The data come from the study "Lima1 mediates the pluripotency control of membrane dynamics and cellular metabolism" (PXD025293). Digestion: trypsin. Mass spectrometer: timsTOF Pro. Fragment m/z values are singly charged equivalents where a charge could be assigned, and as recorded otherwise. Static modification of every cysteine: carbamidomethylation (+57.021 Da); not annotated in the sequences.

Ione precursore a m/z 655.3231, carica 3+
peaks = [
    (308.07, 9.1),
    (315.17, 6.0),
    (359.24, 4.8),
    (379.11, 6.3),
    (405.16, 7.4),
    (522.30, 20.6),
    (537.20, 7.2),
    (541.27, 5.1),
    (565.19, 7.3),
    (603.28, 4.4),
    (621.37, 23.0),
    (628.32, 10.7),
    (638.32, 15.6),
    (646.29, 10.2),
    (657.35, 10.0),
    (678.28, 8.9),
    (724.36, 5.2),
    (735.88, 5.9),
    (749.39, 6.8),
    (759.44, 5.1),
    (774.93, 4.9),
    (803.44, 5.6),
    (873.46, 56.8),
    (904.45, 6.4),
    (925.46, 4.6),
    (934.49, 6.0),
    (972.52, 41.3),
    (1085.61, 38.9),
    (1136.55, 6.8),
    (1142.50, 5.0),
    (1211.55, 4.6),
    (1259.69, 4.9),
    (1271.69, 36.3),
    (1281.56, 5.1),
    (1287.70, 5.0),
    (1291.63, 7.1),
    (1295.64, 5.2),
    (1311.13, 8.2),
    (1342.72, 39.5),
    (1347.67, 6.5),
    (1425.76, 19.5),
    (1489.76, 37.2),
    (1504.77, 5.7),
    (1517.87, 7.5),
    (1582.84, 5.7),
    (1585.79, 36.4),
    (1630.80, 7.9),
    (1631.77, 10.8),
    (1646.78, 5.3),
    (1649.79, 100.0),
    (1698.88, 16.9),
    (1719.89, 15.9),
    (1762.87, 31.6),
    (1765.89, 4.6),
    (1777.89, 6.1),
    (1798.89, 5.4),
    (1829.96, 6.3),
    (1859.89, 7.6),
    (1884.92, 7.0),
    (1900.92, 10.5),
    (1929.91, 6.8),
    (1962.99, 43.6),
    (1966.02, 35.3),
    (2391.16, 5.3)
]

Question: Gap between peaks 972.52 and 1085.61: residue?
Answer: The two peaks differ by 113.09; this matches leucine or isoleucine (L/I), residue mass 113.08.

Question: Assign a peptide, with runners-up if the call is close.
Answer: NSLCM(ox)AWLVDHVYAIR
Confidence: 0.99

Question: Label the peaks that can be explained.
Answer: internal CM(ox) at 308.07; b3 at 315.17; y3 at 359.24; internal CM(ox)A at 379.11; internal M(ox)AW at 405.16; y4 at 522.30; internal CM(ox)AW at 565.19; y5 at 621.37; y7 at 873.46; y15²⁺ at 925.46; y8 at 972.52; y9 at 1085.61; y10 at 1271.69; y11 at 1342.72; y12-CH4SO at 1425.76; y12 at 1489.76; y13-CH4SO at 1585.79; y13-H2O at 1631.77; y13 at 1649.79; y14-CH4SO at 1698.88; y14 at 1762.87

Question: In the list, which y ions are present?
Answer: y3, y4, y5, y7, y8, y9, y10, y11, y12, y13, y14 and y15.

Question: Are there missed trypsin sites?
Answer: No missed sites.

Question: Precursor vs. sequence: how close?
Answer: With a calculated m/z of 655.3221, the error comes to +1.5 ppm.